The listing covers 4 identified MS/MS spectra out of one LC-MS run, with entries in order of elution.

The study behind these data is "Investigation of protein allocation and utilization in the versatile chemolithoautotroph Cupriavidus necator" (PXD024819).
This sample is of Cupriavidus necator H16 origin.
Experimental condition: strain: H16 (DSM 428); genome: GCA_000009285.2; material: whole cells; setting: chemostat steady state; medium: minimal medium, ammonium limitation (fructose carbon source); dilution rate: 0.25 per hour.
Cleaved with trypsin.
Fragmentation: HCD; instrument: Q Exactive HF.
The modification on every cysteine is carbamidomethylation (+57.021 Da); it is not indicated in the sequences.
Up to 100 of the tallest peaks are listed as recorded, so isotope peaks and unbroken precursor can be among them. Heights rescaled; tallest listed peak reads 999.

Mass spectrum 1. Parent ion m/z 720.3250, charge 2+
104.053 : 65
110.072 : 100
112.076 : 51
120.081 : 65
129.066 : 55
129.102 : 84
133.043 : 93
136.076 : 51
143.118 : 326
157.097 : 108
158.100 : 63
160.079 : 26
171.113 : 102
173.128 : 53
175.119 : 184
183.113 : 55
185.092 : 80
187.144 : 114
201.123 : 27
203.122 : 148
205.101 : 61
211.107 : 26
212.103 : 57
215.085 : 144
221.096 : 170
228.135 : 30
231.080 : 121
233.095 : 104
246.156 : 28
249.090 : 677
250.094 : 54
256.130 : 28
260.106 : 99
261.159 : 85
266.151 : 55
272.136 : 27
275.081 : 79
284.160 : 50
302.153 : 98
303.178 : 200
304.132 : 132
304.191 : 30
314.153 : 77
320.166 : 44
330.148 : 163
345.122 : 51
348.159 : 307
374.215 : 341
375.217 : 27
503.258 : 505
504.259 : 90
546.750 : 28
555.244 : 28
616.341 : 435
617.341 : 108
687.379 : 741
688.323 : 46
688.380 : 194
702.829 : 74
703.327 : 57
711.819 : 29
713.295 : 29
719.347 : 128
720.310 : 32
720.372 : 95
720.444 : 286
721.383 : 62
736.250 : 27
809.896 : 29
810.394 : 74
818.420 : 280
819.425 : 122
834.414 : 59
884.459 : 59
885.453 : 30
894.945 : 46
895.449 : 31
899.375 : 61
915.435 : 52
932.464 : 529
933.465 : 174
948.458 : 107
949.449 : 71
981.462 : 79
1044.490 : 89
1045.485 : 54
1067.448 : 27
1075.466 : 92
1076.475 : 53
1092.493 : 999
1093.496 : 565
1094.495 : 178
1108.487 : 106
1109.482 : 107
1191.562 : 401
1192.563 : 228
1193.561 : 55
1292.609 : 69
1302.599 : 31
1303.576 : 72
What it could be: {"M[Oxidation]TVCNMAIEAGAR": "99%"}
Marked peaks: 104.053 [immonium M], 129.066 [internal-AG], 133.043 [immonium C(cam)], 173.128 [internal-TV-CO], 175.119 [y(1)], 183.113 [internal-TV-H2O], 185.092 [b(2)-CH4SO], 201.123 [internal-TV], 221.096 [a(2)], 231.080 [b(2)-H2O], 246.156 [y(2)], 249.090 [b(2)], 250.094 [b(2) isotope], 260.106 [internal-VC], 275.081 [internal-CN], 284.160 [b(3)-CH4SO], 303.178 [y(3)], 320.166 [a(3)], 330.148 [b(3)-H2O], 348.159 [b(3)], 374.215 [y(4)], 375.217 [y(4) isotope], 503.258 [y(5)], 504.259 [y(5) isotope], 546.750 [y(10)^2], 616.341 [y(6)], 617.341 [y(6) isotope], 687.379 [y(7)], 688.323 [prec-CH4SO^2], 688.380 [y(7) isotope], 711.819 [prec-NH3^2], 736.250 [b(6)-NH3], 818.420 [y(8)], 819.425 [y(8) isotope], 915.435 [y(9)-NH3], 932.464 [y(9)], 933.465 [y(9) isotope], 1075.466 [y(10)-NH3], 1076.475 [y(10)-NH3 isotope], 1092.493 [y(10)], 1093.496 [y(10) isotope], 1094.495 [y(10) 2nd isotope], 1191.562 [y(11)], 1192.563 [y(11) isotope], 1193.561 [y(11) 2nd isotope], 1292.609 [y(12)]

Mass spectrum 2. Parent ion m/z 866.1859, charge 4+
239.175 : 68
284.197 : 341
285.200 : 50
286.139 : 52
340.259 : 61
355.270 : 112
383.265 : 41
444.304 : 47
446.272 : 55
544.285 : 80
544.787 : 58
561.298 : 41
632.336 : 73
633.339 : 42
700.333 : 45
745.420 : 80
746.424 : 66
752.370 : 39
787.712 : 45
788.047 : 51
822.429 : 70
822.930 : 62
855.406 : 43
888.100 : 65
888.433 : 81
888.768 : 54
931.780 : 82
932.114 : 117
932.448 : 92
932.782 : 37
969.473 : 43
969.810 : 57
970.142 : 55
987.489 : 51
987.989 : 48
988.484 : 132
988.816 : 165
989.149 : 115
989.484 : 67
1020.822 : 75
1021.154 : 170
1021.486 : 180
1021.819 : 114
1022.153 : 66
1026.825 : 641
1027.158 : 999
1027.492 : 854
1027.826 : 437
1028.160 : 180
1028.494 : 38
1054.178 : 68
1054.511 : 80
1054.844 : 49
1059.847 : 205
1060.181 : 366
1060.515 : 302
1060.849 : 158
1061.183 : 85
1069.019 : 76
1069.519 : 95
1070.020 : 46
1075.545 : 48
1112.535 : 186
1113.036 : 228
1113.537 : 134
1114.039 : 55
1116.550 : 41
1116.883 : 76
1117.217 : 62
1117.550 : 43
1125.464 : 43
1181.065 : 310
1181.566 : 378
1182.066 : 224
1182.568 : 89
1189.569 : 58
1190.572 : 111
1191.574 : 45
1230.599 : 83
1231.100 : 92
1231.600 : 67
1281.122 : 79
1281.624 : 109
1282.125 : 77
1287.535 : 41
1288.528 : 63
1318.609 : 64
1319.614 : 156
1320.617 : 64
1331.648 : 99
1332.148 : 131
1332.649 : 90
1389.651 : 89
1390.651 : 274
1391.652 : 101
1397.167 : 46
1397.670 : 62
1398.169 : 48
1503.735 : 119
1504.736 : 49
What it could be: {"LGVVNGLM[Oxidation]TTVHSYTNDQVLTDVYHEDLRR": "99%"}
Marked peaks: 444.304 [y(3)], 544.285 [y(8)^2], 544.787 [y(8)^2 isotope], 787.712 [y(19)^3], 788.047 [y(19)^3 isotope], 822.429 [y(13)^2], 822.930 [y(13)^2 isotope], 888.100 [y(22)^3], 888.433 [y(22)^3 isotope], 888.768 [y(22)^3 2nd isotope], 987.489 [y(16)^2], 987.989 [y(16)^2 isotope], 1069.019 [y(17)^2], 1069.519 [y(17)^2 isotope], 1070.020 [y(17)^2 2nd isotope], 1112.535 [y(18)^2], 1113.036 [y(18)^2 isotope], 1113.537 [y(18)^2 2nd isotope], 1114.039 [y(18)^2 3rd isotope], 1181.065 [y(19)^2], 1181.566 [y(19)^2 isotope], 1182.066 [y(19)^2 2nd isotope], 1182.568 [y(19)^2 3rd isotope], 1230.599 [y(20)^2], 1231.100 [y(20)^2 isotope], 1231.600 [y(20)^2 2nd isotope], 1281.122 [y(21)^2], 1281.624 [y(21)^2 isotope], 1282.125 [y(21)^2 2nd isotope], 1331.648 [y(22)^2], 1332.148 [y(22)^2 isotope], 1332.649 [y(22)^2 2nd isotope]

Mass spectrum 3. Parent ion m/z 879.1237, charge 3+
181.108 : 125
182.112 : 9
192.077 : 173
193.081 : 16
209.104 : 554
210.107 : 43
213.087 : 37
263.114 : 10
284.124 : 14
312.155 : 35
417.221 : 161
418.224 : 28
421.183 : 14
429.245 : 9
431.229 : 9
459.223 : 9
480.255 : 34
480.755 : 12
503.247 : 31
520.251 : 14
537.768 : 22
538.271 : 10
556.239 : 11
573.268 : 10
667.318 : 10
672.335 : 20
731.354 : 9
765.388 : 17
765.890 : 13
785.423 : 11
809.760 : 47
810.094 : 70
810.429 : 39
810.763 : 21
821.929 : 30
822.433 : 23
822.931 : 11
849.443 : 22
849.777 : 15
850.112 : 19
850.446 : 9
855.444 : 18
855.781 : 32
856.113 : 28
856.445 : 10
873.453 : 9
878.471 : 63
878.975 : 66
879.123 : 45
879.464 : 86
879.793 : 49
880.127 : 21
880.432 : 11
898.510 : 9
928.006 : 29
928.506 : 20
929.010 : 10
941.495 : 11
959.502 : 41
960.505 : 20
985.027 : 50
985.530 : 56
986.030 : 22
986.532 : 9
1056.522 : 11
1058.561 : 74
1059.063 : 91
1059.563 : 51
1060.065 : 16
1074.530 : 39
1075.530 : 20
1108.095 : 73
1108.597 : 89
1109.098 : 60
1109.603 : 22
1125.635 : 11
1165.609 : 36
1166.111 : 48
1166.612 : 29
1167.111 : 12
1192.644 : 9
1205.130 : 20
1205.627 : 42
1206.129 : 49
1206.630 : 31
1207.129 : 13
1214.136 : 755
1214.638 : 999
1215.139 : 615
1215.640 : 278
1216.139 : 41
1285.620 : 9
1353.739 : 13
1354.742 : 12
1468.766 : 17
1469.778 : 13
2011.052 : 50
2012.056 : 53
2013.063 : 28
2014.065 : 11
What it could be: {"AHPDVFNVLLQVLDDGRLTDGQGR": "99%"}
Marked peaks: 181.108 [a(2)], 182.112 [a(2) isotope], 209.104 [b(2)], 210.107 [b(2) isotope], 213.087 [internal-PD], 312.155 [internal-PDV], 417.221 [y(4)], 418.224 [y(4) isotope], 421.183 [b(4)], 459.223 [internal-PDVF], 480.255 [y(9)^2], 480.755 [y(9)^2 isotope], 520.251 [b(5)], 537.768 [y(10)^2], 538.271 [y(10)^2 isotope], 573.268 [internal-PDVFN], 667.318 [b(6)], 672.335 [internal-PDVFNV], 765.388 [y(14)^2], 765.890 [y(14)^2 isotope], 809.760 [y(22)^3], 810.094 [y(22)^3 isotope], 810.429 [y(22)^3 2nd isotope], 810.763 [y(22)^3 3rd isotope], 821.929 [y(15)^2], 822.433 [y(15)^2 isotope], 822.931 [y(15)^2 2nd isotope], 855.444 [y(23)^3], 855.781 [y(23)^3 isotope], 856.113 [y(23)^3 2nd isotope], 856.445 [y(23)^3 3rd isotope], 873.453 [prec-NH3^3], 879.123 [prec^3], 879.464 [prec^3 isotope], 879.793 [prec^3 2nd isotope], 880.127 [prec^3 3rd isotope], 928.006 [y(17)^2], 928.506 [y(17)^2 isotope], 929.010 [y(17)^2 2nd isotope], 941.495 [y(9)-H2O], 959.502 [y(9)], 960.505 [y(9) isotope], 985.027 [y(18)^2], 985.530 [y(18)^2 isotope], 986.030 [y(18)^2 2nd isotope], 986.532 [y(18)^2 3rd isotope], 1056.522 [y(10)-H2O], 1058.561 [y(19)^2], 1059.063 [y(19)^2 isotope], 1059.563 [y(19)^2 2nd isotope], 1060.065 [y(19)^2 3rd isotope], 1074.530 [y(10)], 1075.530 [y(10) isotope], 1108.095 [y(20)^2], 1108.597 [y(20)^2 isotope], 1109.098 [y(20)^2 2nd isotope], 1109.603 [y(20)^2 3rd isotope], 1165.609 [y(21)^2], 1166.111 [y(21)^2 isotope], 1166.612 [y(21)^2 2nd isotope], 1167.111 [y(21)^2 3rd isotope], 1205.130 [y(22)-H2O^2], 1205.627 [y(22)-NH3^2], 1206.129 [y(22)-NH3^2 isotope], 1206.630 [y(22)-NH3^2 2nd isotope], 1207.129 [y(22)-NH3^2 3rd isotope], 1214.136 [y(22)^2], 1214.638 [y(22)^2 isotope], 1215.139 [y(22)^2 2nd isotope], 1215.640 [y(22)^2 3rd isotope], 1285.620 [y(12)-NH3]

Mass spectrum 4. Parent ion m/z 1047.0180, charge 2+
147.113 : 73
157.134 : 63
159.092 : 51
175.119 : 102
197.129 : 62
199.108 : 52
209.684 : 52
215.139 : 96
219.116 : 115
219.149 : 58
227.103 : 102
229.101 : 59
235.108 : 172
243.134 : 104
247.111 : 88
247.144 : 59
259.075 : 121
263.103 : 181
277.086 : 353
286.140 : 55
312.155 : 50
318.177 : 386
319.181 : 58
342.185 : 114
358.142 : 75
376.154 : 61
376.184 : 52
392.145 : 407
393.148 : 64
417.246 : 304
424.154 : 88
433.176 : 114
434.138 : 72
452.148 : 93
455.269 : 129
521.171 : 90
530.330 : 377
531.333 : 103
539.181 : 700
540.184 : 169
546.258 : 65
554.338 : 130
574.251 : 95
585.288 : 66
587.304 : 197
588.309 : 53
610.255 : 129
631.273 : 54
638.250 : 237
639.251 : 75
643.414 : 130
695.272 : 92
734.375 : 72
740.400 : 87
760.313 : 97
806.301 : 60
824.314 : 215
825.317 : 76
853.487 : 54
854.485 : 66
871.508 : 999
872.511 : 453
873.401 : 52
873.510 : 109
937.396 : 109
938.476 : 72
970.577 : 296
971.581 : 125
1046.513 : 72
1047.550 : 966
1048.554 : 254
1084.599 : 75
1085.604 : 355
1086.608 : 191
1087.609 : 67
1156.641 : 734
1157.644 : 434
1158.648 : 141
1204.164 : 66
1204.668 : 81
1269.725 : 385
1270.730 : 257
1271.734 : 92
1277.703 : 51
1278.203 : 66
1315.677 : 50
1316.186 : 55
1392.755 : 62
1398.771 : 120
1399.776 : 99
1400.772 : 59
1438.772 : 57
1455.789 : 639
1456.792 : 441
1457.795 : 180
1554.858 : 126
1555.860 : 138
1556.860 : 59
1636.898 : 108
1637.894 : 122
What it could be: {"DFEM[Oxidation]VGEIADVPMILVGNK": "99%"}
Marked peaks: 147.113 [y(1)], 197.129 [internal-VP], 215.139 [internal-EI-CO], 219.116 [internal-M[Oxidation]V-CO], 229.101 [internal-PM], 235.108 [a(2)], 243.134 [internal-EI], 247.111 [internal-M[Oxidation]V], 259.075 [internal-EM[Oxidation]-H2O], 263.103 [b(2)], 277.086 [internal-EM[Oxidation]], 286.140 [internal-VGE], 312.155 [internal-DVP], 318.177 [y(3)], 319.181 [y(3) isotope], 342.185 [internal-PMI], 358.142 [internal-EM[Oxidation]V-H2O], 376.154 [internal-EM[Oxidation]V], 392.145 [b(3)], 393.148 [b(3) isotope], 417.246 [y(4)], 424.154 [internal-FEM[Oxidation]], 433.176 [internal-EM[Oxidation]VG], 455.269 [internal-PMIL], 521.171 [b(4)-H2O], 530.330 [y(5)], 531.333 [y(5) isotope], 539.181 [b(4)], 540.184 [b(4) isotope], 554.338 [internal-PMILV], 574.251 [b(5)-CH4SO], 610.255 [a(5)], 631.273 [b(6)-CH4SO], 638.250 [b(5)], 639.251 [b(5) isotope], 643.414 [y(6)], 695.272 [b(6)], 760.313 [b(7)-CH4SO], 806.301 [b(7)-H2O], 824.314 [b(7)], 825.317 [b(7) isotope], 854.485 [y(8)-NH3], 871.508 [y(8)], 872.511 [y(8) isotope], 873.401 [b(8)-CH4SO], 873.510 [y(8) 2nd isotope], 937.396 [b(8)], 970.577 [y(9)], 971.581 [y(9) isotope], 1085.604 [y(10)], 1086.608 [y(10) isotope], 1087.609 [y(10) 2nd isotope], 1156.641 [y(11)], 1157.644 [y(11) isotope], 1158.648 [y(11) 2nd isotope], 1269.725 [y(12)], 1270.730 [y(12) isotope], 1271.734 [y(12) 2nd isotope], 1398.771 [y(13)], 1399.776 [y(13) isotope], 1400.772 [y(13) 2nd isotope], 1438.772 [y(14)-NH3], 1455.789 [y(14)], 1456.792 [y(14) isotope], 1457.795 [y(14) 2nd isotope], 1554.858 [y(15)], 1555.860 [y(15) isotope], 1556.860 [y(15) 2nd isotope], 1637.894 [y(16)-CH4SO]